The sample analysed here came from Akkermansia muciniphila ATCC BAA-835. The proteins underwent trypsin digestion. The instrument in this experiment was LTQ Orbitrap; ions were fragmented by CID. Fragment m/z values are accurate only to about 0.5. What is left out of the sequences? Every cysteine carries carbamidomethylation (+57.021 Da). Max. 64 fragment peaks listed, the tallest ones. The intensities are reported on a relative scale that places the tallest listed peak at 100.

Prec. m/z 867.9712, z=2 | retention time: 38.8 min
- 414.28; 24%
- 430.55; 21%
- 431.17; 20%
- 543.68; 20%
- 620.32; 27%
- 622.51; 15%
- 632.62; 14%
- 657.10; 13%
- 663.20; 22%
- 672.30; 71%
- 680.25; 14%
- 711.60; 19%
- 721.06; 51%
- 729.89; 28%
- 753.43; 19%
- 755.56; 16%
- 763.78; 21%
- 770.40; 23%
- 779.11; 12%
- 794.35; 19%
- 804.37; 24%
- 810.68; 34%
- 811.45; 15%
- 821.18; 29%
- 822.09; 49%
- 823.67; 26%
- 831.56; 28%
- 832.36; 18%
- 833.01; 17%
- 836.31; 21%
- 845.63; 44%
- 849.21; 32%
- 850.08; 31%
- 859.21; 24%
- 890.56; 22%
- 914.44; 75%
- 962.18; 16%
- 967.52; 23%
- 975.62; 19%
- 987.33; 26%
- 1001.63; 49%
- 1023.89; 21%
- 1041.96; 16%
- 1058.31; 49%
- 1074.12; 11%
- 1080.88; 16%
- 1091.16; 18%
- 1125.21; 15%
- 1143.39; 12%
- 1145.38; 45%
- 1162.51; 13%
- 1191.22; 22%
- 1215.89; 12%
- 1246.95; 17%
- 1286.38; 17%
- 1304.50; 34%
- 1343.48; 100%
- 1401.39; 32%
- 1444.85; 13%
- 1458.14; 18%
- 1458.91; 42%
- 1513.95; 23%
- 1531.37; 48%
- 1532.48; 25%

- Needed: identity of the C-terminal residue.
  That is lysine (K).

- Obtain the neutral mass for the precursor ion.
  1733.928 Da, obtained as 2 × (m/z − 1.00728).

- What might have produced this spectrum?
  1) IYDPTSGSGSLLINIGK: very high, 99%

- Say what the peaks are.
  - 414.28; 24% n/a
- 430.55; 21% n/a
- 431.17; 20% y_4
- 543.68; 20% n/a
- 620.32; 27% n/a
- 622.51; 15% n/a
- 632.62; 14% n/a
- 657.10; 13% y_6
- 663.20; 22% n/a
- 672.30; 71% y_14^2
- 680.25; 14% n/a
- 711.60; 19% n/a
- 721.06; 51% n/a
- 729.89; 28% y_15^2
- 753.43; 19% n/a
- 755.56; 16% n/a
- 763.78; 21% n/a
- 770.40; 23% y_7
- 779.11; 12% n/a
- 794.35; 19% n/a
- 804.37; 24% n/a
- 810.68; 34% n/a
- 811.45; 15% n/a
- 821.18; 29% b_8
- 822.09; 49% n/a
- 823.67; 26% n/a
- 831.56; 28% n/a
- 832.36; 18% n/a
- 833.01; 17% n/a
- 836.31; 21% n/a
- 845.63; 44% n/a
- 849.21; 32% n/a
- 850.08; 31% n/a
- 859.21; 24% n/a
- 890.56; 22% n/a
- 914.44; 75% y_9
- 962.18; 16% n/a
- 967.52; 23% n/a
- 975.62; 19% n/a
- 987.33; 26% n/a
- 1001.63; 49% y_10
- 1023.89; 21% n/a
- 1041.96; 16% n/a
- 1058.31; 49% y_11
- 1074.12; 11% n/a
- 1080.88; 16% n/a
- 1091.16; 18% n/a
- 1125.21; 15% n/a
- 1143.39; 12% n/a
- 1145.38; 45% y_12
- 1162.51; 13% n/a
- 1191.22; 22% n/a
- 1215.89; 12% n/a
- 1246.95; 17% n/a
- 1286.38; 17% b_13-H2O
- 1304.50; 34% b_13
- 1343.48; 100% y_14
- 1401.39; 32% n/a
- 1444.85; 13% n/a
- 1458.14; 18% n/a
- 1458.91; 42% y_15
- 1513.95; 23% n/a
- 1531.37; 48% n/a
- 1532.48; 25% n/a

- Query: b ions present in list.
  b8 and b13.

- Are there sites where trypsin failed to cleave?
  The peptide contains none.